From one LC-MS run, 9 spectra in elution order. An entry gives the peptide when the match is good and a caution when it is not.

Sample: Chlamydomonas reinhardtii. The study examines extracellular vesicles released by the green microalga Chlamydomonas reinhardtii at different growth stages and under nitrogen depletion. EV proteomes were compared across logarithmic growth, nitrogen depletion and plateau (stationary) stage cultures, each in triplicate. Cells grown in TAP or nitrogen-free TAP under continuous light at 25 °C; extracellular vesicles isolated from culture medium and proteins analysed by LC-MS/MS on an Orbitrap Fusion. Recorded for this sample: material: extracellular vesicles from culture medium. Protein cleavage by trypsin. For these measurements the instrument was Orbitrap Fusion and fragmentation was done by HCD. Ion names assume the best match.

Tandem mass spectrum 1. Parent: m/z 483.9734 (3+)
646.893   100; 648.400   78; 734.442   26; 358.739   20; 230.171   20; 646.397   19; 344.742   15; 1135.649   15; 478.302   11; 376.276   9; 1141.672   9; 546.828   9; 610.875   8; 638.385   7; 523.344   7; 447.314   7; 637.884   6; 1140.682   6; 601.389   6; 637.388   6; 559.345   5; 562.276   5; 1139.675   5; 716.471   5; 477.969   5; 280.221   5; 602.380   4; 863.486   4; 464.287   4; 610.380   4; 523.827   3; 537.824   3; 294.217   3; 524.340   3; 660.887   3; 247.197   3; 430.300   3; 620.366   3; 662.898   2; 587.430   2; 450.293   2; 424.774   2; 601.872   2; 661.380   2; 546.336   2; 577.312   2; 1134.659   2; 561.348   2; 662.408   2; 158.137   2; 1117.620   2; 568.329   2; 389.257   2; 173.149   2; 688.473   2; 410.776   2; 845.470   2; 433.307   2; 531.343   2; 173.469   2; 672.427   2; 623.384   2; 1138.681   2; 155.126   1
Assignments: nothing assigned
Top candidate: unassigned

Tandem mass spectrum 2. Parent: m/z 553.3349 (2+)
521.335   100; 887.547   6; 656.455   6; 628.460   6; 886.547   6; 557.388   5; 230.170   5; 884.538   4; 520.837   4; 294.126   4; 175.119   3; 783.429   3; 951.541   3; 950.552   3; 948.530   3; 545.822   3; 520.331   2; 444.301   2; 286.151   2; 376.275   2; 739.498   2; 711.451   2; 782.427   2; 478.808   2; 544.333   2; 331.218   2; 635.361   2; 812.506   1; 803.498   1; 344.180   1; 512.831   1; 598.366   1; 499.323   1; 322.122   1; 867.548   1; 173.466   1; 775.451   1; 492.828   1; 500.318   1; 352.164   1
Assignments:
ion	m/z
y1	175.119
intact tag	230.170
y2-17	286.151
b1	331.218
b2	444.301
p-64(2+)	521.335
p-18(2+)	544.333
b3	557.388
y5-64	598.366
a4	628.460
b4	656.455
y6-64	711.451
y6	775.451
b5	803.498
b6-64	867.548
Top candidate: [TMT6plex]-TLLVM[Oxidation]QR 90%

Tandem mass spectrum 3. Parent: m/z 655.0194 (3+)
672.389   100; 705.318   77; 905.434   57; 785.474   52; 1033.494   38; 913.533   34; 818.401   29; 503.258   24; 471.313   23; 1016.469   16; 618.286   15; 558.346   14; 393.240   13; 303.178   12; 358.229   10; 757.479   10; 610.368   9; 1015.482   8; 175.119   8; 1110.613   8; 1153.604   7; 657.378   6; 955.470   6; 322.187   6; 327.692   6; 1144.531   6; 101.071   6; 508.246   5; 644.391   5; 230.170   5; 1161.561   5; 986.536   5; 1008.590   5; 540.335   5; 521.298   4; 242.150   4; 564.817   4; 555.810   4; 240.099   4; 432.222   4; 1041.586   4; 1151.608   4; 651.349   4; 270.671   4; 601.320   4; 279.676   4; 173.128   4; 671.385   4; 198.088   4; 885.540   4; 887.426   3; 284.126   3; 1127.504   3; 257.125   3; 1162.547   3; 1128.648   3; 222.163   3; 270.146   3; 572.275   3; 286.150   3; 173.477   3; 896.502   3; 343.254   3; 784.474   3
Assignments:
ion	m/z
immonium Q	101.071
y1	175.119
intact tag	230.170
y2-17	286.150
y2	303.178
b1	343.254
y3	432.222
y10(2+)	601.320
Top candidate: [TMT6plex]-LRDM[Oxidation]EAALRQTEQR with an M+1 precursor 25%; or [TMT6plex]-GGEGAAPADPTSLPGALPR 20%

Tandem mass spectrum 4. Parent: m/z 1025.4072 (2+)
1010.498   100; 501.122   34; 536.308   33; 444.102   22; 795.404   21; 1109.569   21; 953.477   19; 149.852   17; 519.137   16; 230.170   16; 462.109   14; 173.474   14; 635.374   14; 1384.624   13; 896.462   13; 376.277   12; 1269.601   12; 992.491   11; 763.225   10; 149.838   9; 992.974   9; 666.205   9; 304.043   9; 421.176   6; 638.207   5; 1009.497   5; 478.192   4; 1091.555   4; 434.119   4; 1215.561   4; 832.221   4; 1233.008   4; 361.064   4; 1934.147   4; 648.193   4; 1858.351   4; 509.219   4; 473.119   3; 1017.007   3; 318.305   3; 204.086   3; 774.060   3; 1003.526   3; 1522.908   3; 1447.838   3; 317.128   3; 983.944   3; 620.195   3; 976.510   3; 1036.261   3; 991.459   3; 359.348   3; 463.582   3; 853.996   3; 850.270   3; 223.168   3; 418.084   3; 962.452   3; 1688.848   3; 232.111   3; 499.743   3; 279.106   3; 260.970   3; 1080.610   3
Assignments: nothing assigned
Top candidate: unknown

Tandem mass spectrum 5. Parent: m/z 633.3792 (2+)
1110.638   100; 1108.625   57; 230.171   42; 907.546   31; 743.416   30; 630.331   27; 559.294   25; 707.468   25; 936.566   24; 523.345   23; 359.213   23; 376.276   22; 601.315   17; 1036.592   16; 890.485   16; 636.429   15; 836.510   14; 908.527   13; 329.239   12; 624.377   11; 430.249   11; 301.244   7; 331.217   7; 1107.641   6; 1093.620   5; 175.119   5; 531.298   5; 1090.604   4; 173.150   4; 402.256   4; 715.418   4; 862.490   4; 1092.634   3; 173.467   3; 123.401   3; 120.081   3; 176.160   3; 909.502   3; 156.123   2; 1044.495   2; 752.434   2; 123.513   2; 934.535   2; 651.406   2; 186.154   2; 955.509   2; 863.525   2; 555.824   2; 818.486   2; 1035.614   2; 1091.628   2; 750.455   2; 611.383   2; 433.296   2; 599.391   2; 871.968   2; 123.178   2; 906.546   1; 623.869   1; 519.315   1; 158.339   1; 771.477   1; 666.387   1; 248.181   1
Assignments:
ion	m/z
immonium F	120.081
intact tag	230.171
a1	331.217
b1	359.213
y1	376.276
a2	402.256
b2	430.249
y2	523.345
a3	531.298
b3	559.294
p-18(2+)	624.377
b4	630.331
y3	636.429
y4	707.468
a5	715.418
b5	743.416
y5	836.510
a6	862.490
b6	890.485
y6	907.546
Top candidate: [TMT6plex]-EAEALFK[TMT6plex] 90%

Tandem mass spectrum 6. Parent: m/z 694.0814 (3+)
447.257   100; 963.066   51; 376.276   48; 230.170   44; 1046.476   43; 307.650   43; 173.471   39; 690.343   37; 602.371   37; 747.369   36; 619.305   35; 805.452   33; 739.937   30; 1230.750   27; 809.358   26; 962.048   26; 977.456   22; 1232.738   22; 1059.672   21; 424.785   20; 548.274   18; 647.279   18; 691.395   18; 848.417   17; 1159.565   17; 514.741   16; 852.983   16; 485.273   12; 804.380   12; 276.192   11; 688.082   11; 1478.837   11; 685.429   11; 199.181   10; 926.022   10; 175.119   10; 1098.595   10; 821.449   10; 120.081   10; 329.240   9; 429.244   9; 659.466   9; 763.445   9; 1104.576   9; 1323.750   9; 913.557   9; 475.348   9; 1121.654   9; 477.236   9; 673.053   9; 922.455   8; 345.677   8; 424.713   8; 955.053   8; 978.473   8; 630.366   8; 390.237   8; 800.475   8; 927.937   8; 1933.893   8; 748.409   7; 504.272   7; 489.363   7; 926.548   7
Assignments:
ion	m/z
immonium F	120.081
intact tag	230.170
y1	376.276
y3(2+)	424.785
b4	602.371
p-18(3+)	688.082
y8(2+)	691.395
y9(2+)	739.937
b12(2+)	852.983
y6	1121.654
y9	1478.837
Top candidate: [TMT6plex]-TTGIPFIGTDK[TMT6plex]DK[TMT6plex] 60%

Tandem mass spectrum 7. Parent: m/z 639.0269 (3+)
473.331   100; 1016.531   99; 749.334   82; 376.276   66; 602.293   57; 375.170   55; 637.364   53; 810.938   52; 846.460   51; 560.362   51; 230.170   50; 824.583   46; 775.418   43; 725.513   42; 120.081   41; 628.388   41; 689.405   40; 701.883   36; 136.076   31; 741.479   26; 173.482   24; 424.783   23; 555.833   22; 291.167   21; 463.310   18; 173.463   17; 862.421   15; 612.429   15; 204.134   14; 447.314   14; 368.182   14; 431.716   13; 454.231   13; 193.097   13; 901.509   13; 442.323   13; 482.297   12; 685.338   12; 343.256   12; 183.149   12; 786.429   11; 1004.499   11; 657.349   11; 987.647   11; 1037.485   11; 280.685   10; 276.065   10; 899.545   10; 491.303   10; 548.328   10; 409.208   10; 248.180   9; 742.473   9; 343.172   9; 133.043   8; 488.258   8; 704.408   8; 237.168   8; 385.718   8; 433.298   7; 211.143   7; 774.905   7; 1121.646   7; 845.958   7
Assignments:
ion	m/z
immonium C(cam)	133.043
intact tag	230.170
y2(2+)	237.168
b1	343.256
y1	376.276
b2	442.323
y2	473.331
b4	628.388
y4	689.405
b5	741.479
y6	899.545
b6	901.509
b7	1016.531
Top candidate: [TMT6plex]-LVGELC[Carbamidomethyl]DPLSEPK[TMT6plex] 95%

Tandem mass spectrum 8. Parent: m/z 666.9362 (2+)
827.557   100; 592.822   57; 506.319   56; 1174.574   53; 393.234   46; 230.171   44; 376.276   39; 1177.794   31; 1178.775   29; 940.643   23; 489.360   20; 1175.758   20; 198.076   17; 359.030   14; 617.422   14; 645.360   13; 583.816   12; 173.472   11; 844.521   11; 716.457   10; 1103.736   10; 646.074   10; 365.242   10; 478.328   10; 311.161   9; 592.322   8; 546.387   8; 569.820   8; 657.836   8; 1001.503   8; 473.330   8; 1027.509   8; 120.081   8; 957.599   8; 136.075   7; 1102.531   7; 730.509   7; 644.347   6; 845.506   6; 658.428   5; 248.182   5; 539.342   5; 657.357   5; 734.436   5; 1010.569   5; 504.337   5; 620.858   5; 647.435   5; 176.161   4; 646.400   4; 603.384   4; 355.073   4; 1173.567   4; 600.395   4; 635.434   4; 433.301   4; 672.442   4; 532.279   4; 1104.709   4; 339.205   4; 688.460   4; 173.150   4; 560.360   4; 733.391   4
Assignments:
ion	m/z
immonium Y	136.075
intact tag	230.171
internal-PIQ	339.205
a1	365.242
y1	376.276
b1	393.234
a2	478.328
y2	489.360
b2	506.319
y3-17	600.395
y3	617.422
p-17(2+)	658.428
a4	688.460
b4	716.457
y4	730.509
y5	827.557
b5	844.521
y6	940.643
b6	957.599
Top candidate: [TMT6plex]-YLPIQLK[TMT6plex] 95%

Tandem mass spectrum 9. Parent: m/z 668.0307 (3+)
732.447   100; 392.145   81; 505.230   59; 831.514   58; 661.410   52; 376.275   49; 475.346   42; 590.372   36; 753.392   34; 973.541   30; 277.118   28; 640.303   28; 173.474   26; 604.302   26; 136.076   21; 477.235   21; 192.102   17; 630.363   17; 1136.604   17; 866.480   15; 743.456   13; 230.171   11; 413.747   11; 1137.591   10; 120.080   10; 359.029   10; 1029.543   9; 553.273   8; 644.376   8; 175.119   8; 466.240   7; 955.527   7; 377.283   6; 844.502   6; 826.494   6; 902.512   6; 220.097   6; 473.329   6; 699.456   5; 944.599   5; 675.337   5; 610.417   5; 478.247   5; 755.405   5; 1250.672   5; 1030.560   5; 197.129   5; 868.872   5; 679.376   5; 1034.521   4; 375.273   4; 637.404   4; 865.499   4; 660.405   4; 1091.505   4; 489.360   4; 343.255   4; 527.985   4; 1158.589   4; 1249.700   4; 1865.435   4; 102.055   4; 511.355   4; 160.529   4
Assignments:
ion	m/z
immonium E	102.055
immonium Y	136.076
y1	175.119
intact tag	230.171
y4	466.240
y5	553.273
b4	630.363
y6	640.303
b5	743.456
y7	753.392
b6-18	826.494
b6	844.502
y8	866.480
b7-18	955.527
b7	973.541
y9	1029.543
b8	1136.604
y10	1158.589
b9	1249.700
Top candidate: [TMT6plex]-EGLTLTEYIISSYGAR 99%